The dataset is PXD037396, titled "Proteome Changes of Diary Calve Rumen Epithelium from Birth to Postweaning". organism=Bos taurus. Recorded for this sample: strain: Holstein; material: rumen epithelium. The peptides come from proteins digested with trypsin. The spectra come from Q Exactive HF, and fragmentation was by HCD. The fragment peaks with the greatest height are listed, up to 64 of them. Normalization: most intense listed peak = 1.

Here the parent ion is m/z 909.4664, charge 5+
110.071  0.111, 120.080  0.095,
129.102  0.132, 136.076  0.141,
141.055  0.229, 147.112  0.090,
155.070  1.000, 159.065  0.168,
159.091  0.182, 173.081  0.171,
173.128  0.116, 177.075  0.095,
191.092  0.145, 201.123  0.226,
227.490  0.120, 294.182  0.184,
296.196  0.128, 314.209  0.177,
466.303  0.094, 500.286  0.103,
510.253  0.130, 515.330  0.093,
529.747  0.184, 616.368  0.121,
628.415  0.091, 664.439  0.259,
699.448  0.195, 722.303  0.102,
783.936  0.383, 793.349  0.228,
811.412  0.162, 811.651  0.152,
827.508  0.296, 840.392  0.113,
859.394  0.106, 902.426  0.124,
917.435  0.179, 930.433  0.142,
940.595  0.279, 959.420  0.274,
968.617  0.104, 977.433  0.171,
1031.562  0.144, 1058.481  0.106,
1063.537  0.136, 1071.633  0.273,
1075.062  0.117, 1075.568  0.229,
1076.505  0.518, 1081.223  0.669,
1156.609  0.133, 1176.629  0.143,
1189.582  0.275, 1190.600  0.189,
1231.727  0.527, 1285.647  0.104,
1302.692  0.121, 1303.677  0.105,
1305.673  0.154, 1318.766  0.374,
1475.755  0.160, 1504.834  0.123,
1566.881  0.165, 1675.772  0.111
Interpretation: APFTNFDPSVLLPPSLDYWAYSGSLTHPPLHESVTWIIFK
ID confidence: probable
PTMs: none | Elemental formula: C219H312N48O58 | Intensity explained: 39% | Cleavages seen: 11 of 39 | Residues whose order the peaks leave open: A1-D7, P8-S9, P13-A20, G23-H27, P28-I38
Peak labels:
y1	147.112
y2	294.182
y13	1566.881
y13²⁺	783.936
y18²⁺	1031.562
y19²⁺	1075.062
y20²⁺	1156.609
y28³⁺	1081.223
b7	793.349
b9	977.433
b10	1076.505
b11	1189.582
b12	1302.692
y1-H2O	129.102
b9-H2O	959.420
b10-H2O	1058.481
b12-NH3	1285.647
VTWI internal	500.286
PPSLD internal	510.253
H immonium	110.071
F immonium	120.080
Y immonium	136.076
W immonium	159.091
y19²⁺ 13C	1075.568